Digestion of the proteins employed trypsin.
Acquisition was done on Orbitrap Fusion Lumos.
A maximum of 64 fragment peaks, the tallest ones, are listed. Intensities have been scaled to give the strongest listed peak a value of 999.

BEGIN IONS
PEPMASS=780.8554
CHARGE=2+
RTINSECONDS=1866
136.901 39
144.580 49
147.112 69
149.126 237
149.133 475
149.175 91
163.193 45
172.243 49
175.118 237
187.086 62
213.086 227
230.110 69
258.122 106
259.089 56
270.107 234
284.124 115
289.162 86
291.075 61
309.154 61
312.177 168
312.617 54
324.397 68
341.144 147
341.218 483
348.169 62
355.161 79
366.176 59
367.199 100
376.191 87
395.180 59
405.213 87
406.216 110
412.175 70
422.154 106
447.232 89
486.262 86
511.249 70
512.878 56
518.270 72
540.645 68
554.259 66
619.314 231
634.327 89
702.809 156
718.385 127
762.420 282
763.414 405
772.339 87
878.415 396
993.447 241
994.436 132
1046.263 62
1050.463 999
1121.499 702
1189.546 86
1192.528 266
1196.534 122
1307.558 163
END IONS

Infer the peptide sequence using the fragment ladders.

The precursor appears at m/z 780.8554 with charge 2+; its neutral mass is 1559.696 Da.

y fragments, read from the C-terminus, starting with one water and one proton (19.018):
y1 175.118: +156.100 = R
y? 289.162: +114.044 = perhaps N, or G + G
y? 376.191: +87.029 = S
y? 447.232: +71.041 = A
y? 518.270: +71.038 = A
y? 619.314: +101.044 = T
y? 718.385: +99.071 = V
y? 878.415: +160.030 = C(+57.02)
y? 993.447: +115.032 = D
y? 1050.463: +57.016 = G
y? 1121.499: +71.036 = A
y? 1192.528: +71.029 = A
y? 1307.558: +115.030 = D
Intact peptide (MH+) less the final y ion: 253.15 = a gap (could be P + R, in either order)

These singly charged ions give only part of the sequence: <gap 253.15>DAAGDC[Carbamidomethyl]VTAAS<gap 114.044>R.

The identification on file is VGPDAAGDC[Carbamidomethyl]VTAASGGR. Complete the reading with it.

VGP weighs 253.143, for the gap of 253.15.
GG weighs 114.043, for the gap of 114.044.
Calculated mass 1559.700 Da; observed 1559.696 Da.

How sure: 99%
Peaks accounted for:
| m/z | ion |
|---|---|
| 1050.463 | y11 |
| 1121.499 | y12 |
| 878.415 | y9 |
| 1192.528 | y13 |
| 993.447 | y10 |
| 175.118 | y1 |
| 270.107 | int GPD |
| 619.314 | y7 |
| 213.086 | int PD |
| 1307.558 | y14 |
| 702.809 | y15²⁺ |
| 341.144 | int GPDA |
| 718.385 | y8 |
| 284.124 | int PDA |
| 447.232 | y5 |
| 376.191 | y4 |
| 772.339 | p-NH3²⁺ |
| 289.162 | y3 |
| 355.161 | int PDAA |
| 518.270 | y6 |
| 511.249 | b6 |